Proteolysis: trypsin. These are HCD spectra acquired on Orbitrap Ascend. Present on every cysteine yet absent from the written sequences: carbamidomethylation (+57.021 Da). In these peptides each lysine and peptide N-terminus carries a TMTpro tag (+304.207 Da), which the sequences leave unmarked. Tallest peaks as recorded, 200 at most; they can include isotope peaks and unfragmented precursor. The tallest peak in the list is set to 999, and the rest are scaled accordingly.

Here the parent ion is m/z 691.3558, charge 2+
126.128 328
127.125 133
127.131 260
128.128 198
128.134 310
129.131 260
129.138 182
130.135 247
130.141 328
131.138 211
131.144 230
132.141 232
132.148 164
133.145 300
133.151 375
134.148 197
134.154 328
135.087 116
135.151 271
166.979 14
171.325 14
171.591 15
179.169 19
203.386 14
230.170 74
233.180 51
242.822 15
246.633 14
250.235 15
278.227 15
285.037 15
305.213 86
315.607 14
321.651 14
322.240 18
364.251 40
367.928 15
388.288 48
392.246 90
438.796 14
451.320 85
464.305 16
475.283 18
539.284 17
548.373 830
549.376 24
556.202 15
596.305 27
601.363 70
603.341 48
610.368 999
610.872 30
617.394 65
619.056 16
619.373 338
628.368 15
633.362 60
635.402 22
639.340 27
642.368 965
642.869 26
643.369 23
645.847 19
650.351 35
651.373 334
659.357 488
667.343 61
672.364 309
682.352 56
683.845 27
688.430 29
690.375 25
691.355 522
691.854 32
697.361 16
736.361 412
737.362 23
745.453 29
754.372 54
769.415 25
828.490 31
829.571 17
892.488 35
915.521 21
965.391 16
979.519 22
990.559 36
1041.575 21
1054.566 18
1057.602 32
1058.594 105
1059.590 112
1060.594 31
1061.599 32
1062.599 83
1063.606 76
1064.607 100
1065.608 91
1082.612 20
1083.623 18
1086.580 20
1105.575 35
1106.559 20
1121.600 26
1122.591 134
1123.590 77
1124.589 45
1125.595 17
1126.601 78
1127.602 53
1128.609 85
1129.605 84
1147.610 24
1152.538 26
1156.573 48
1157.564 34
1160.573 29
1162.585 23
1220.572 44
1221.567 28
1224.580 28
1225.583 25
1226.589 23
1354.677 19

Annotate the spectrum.
m/z 451.320: y1
m/z 548.373: y2
m/z 392.246: b1
m/z 539.284: b2
m/z 596.305: b3
m/z 667.343: b4
m/z 617.394: y3-H3PO4
m/z 697.361: y3-H2O
m/z 688.430: y4-H3PO4
m/z 745.453: y5-H3PO4
m/z 892.488: y6-H3PO4
m/z 475.283: b2-CH4SO
m/z 603.341: b4-CH4SO
m/z 736.361: b5-H3PO4
m/z 364.251: a1
m/z 642.368: precursor-H3PO4²⁺
m/z 659.357: precursor-CH4SO²⁺
m/z 682.352: precursor-H2O²⁺
m/z 691.355: precursor²⁺
m/z 305.213: tag ion
m/z 126.128: tag reporter
m/z 127.125: tag reporter
m/z 127.131: tag reporter
m/z 128.128: tag reporter
m/z 128.134: tag reporter
m/z 129.131: tag reporter
m/z 129.138: tag reporter
m/z 130.135: tag reporter
m/z 130.141: tag reporter
m/z 131.138: tag reporter
m/z 131.144: tag reporter
m/z 132.141: tag reporter
m/z 132.148: tag reporter
m/z 133.145: tag reporter
m/z 133.151: tag reporter
m/z 134.148: tag reporter
m/z 134.154: tag reporter
m/z 135.151: tag reporter
m/z 549.376: y2 13C
m/z 642.869: precursor-H3PO4²⁺ 13C
m/z 643.369: precursor-H3PO4²⁺ 13C2
m/z 691.854: precursor²⁺ 13C
m/z 737.362: b5-H3PO4 13C

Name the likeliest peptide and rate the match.
SM[+15.9949]GAS[+79.9663]PK
Chance of being right: 0.99

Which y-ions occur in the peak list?
y1 and y2.

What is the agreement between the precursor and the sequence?
Theoretical m/z = 691.3558, thus error = +0.1 ppm.

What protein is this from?
E3 ubiquitin-protein ligase HECW2 (HECW2, Q9P2P5), residues 440 to 446.